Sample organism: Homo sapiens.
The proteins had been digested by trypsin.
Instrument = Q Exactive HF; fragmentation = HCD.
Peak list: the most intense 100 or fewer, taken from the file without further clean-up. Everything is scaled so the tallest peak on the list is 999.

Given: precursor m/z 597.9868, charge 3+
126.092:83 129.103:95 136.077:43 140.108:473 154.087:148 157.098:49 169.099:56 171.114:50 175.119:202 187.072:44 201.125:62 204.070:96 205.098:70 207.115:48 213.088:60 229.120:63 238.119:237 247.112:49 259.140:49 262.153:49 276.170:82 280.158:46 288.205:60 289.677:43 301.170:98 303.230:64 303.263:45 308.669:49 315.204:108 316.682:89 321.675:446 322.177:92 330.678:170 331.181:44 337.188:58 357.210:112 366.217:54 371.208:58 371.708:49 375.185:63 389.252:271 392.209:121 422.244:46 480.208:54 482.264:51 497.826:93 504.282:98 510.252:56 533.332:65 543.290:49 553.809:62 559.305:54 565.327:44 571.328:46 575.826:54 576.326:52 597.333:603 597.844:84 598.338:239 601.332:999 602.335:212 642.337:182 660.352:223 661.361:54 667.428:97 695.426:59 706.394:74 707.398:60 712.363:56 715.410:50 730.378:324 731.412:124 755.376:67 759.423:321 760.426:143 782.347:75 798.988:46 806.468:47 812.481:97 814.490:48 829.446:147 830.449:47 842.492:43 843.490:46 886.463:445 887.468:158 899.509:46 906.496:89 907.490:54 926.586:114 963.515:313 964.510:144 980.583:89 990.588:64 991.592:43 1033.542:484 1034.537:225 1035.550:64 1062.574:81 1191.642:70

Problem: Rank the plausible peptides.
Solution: RAM[Oxidation]K[Propionyl]TVFGVEPDLTR
Estimated probability: 90%

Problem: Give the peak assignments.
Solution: 129.103 (GV-CO internal), 157.098 (GV internal), 175.119 (y1), 201.125 (TV internal), 205.098 (FG internal), 213.088 (PD internal), 229.120 (VE internal), 259.140 (y2-NH3), 276.170 (y2), 280.158 (b4++), 301.170 (y5++), 321.675 (b5-H2O++), 322.177 (b5-H2O++ isotope), 330.678 (b5++), 331.181 (b5++ isotope), 371.208 (b6-H2O++), 371.708 (b6-H2O++ isotope), 375.185 (b3), 389.252 (y3), 482.264 (b8++), 504.282 (y4), 559.305 (b4), 601.332 (y5), 602.335 (y5 isotope), 642.337 (b5-H2O), 660.352 (b5), 661.361 (b5 isotope), 695.426 (b6-CH4SO), 712.363 (y6-H2O), 730.378 (y6), 759.423 (b6), 760.426 (b6 isotope), 829.446 (y7), 830.449 (y7 isotope), 842.492 (b7-CH4SO), 843.490 (b7-CH4SO isotope), 886.463 (y8), 887.468 (y8 isotope), 899.509 (b8-CH4SO), 906.496 (b7), 963.515 (b8), 964.510 (b8 isotope), 1033.542 (y9), 1034.537 (y9 isotope), 1035.550 (y9 2nd isotope), 1062.574 (b9), 1191.642 (b10)